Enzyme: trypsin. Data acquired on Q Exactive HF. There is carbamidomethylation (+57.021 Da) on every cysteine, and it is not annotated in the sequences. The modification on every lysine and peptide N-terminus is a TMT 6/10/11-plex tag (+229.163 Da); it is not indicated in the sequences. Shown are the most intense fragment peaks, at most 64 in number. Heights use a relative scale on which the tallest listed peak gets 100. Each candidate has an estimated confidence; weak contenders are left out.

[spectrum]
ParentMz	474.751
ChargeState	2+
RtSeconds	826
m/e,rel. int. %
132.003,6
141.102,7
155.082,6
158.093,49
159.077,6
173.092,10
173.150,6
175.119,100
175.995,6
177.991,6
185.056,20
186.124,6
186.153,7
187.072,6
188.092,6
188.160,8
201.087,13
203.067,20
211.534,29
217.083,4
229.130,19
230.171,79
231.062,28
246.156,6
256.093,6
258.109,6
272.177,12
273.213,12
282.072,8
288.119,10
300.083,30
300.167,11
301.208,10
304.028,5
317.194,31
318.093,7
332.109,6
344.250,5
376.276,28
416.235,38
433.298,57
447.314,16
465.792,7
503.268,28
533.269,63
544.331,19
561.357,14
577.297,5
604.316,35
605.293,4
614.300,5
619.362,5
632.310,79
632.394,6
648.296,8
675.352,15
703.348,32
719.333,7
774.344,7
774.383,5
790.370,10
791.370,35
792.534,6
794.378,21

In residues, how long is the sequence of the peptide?
Residues: 7.

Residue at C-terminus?
Arginine [R].

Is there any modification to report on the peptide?
No, nothing to report.

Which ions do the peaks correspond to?
158.093  y1-NH3+
173.092  int EA-CO
175.119  y1+
185.056  int DS-H2O
201.087  int EA
203.067  int DS
217.083  int SE
229.130  y2-NH3+
230.171  cleaved tag
246.156  y2+
273.213  a1+
288.119  int SEA
300.167  y3-NH3+
301.208  b1+
317.194  y3+
332.109  int DSE
416.235  b2+
503.268  b3+
533.269  y5+
604.316  a4+
614.300  b4-H2O+
632.310  b4+
648.296  y6+
675.352  a5+
703.348  b5+
774.383  b6+

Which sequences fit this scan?
ADSEAAR - 99%

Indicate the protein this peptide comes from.
Starch-binding domain-containing protein 1 (Stbd1, Q8C7E7), residues 128 to 134.

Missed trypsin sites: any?
No.

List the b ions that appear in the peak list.
b1, b2, b3, b4, b5 and b6.